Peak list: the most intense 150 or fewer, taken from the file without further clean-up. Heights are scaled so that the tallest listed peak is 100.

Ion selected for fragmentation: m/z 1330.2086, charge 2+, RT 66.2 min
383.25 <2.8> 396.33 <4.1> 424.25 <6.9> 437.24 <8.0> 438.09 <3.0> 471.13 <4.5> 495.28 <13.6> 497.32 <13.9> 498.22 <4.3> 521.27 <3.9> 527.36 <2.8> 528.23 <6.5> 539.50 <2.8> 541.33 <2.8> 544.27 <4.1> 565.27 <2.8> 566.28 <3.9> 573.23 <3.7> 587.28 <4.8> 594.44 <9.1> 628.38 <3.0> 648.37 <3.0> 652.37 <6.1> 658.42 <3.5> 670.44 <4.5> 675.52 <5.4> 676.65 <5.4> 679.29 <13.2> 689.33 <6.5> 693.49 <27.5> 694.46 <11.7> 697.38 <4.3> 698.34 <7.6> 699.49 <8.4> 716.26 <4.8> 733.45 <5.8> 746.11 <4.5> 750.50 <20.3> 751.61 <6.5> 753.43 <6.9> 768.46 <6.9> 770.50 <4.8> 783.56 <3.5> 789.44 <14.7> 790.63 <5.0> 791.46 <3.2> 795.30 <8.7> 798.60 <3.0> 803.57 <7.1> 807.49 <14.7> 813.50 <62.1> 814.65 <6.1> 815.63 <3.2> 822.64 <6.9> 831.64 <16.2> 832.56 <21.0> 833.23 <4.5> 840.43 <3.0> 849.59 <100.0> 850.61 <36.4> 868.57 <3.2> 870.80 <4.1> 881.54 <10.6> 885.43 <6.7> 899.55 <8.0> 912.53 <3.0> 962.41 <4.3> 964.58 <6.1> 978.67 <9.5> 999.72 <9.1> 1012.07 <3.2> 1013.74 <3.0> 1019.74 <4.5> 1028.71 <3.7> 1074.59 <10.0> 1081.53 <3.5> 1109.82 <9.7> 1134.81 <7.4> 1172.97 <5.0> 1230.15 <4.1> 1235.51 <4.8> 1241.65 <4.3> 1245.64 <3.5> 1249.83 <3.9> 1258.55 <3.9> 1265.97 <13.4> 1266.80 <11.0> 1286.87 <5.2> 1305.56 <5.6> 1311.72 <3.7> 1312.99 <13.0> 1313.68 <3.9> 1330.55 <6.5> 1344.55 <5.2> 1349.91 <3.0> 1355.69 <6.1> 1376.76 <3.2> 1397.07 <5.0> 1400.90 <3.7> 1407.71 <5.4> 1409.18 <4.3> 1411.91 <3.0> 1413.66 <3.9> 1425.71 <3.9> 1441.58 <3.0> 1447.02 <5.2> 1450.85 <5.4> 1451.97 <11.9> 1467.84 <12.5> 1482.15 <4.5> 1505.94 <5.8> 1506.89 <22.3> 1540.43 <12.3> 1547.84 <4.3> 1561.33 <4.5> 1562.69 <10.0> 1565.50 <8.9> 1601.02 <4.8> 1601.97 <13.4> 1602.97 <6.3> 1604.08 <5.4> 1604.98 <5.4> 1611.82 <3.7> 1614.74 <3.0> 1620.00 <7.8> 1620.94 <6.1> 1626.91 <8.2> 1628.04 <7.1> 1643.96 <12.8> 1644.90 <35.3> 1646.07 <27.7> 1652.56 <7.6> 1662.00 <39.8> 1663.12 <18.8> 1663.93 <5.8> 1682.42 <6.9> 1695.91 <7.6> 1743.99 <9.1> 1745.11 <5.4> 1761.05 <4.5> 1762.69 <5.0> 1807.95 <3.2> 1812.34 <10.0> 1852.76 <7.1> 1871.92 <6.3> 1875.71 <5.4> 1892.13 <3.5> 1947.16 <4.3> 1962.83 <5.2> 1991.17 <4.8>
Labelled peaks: 497.32 (y4) | 849.59 (y7 +VPR) | 964.58 (y8 +D) | 1134.81 (y10 +VA) | 1467.84 (y13 +GFE) | 1662.00 (y15 +PP) | 1761.05 (y16 +V) | 1109.82 (y21++) | 1265.97 (y24++ +ALQ) | 697.38 (b7) | 768.46 (b8 +A) | 899.55 (b9 +M) | 1249.83 (b13) | 1695.91 (b17) | 383.25 (y3-NH3) | 733.45 (y6-NH3) | 832.56 (y7-NH3) | 1450.85 (y13-NH3) | 1547.84 (y14-NH3) | 1643.96 (y15-H2O) | 1644.90 (y15-NH3) | 1743.99 (y16-NH3) | 424.25 (b4-H2O) | 495.28 (b5-H2O) | 566.28 (b6-H2O) | 679.29 (b7-H2O) | 881.54 (b9-H2O) | 750.50 (y6 or b8-H2O) | 831.64 (y15++ or y7-H2O) | 498.22 (y4 M+1) | 850.61 (y7 M+1) | 1646.07 (y15-NH3 M+1) | 1663.12 (y15 M+1) | 1745.11 (y16-NH3 M+1)
Likeliest peptide: EALQAALAMVPPGFEVADVPRPPQR 0.99
Molecular formula: C119H191N33O34S
Calculated monoisotopic mass: 2658.3952 Da
Precursor mass error: +2.8 ppm
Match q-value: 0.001
Taxon: Trypanosoma brucei
Observed mass: 2658.403 Da

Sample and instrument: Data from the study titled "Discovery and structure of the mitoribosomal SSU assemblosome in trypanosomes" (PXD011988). The sample was prepared from Trypanosoma brucei brucei TREU927. Recorded for this sample: strain: TREU927; material: affinity-purified mitoribosomal small subunit assembly intermediate. Peptides were generated by digestion with trypsin. The spectra were recorded on LTQ Orbitrap Elite. Low-resolution MS/MS; allow 0.5 m/z on fragment masses.